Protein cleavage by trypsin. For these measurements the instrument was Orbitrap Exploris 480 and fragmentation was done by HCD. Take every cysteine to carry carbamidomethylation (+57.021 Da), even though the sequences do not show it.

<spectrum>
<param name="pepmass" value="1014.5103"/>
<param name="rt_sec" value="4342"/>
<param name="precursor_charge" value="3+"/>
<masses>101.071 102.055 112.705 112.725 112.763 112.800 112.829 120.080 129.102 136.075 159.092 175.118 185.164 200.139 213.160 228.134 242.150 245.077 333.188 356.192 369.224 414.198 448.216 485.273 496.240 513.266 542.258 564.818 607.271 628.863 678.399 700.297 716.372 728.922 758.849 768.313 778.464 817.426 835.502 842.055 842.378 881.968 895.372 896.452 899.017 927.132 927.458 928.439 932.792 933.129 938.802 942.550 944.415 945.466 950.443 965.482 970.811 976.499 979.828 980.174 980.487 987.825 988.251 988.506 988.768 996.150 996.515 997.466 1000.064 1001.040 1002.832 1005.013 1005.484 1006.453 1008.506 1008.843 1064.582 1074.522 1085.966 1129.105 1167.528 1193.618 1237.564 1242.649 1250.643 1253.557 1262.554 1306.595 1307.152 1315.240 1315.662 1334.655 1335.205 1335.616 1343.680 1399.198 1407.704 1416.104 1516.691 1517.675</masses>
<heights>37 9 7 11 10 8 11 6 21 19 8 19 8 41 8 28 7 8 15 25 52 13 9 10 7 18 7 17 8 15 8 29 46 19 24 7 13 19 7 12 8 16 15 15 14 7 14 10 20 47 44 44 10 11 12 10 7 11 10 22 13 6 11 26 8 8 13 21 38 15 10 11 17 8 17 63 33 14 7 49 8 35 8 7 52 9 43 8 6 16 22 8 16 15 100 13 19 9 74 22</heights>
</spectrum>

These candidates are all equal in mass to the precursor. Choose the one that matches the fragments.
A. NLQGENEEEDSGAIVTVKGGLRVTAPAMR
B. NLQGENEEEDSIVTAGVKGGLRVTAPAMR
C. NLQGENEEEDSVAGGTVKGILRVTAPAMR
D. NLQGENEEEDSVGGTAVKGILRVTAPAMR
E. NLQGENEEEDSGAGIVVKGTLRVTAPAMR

A

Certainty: confident, 99%
Fragment ions:
mz,ion
175.118,y1
564.818,y11(2+)
628.863,y12(2+)
678.399,y13(2+)
728.922,y14(2+)
778.464,y15(2+)
899.017,y18(2+)
942.550,y19(2+)
1000.064,y20(2+)
1064.582,y21(2+)
1129.105,y22(2+)
1193.618,y23(2+)
1250.643,y24(2+)
1343.680,y26(2+)
1407.704,y27(2+)
938.802,y27(3+)
976.499,y28(3+)
228.134,b2
356.192,b3
542.258,b5
1334.655,y26-H2O(2+)
1399.198,y27-NH3(2+)
768.313,b7-NH3
1005.484,b20-H2O(2+)
200.139,a2
1008.506,precursor-H2O(3+)
1008.843,precursor-NH3(3+)
242.150,int. GAI
101.071,immonium Q
102.055,immonium E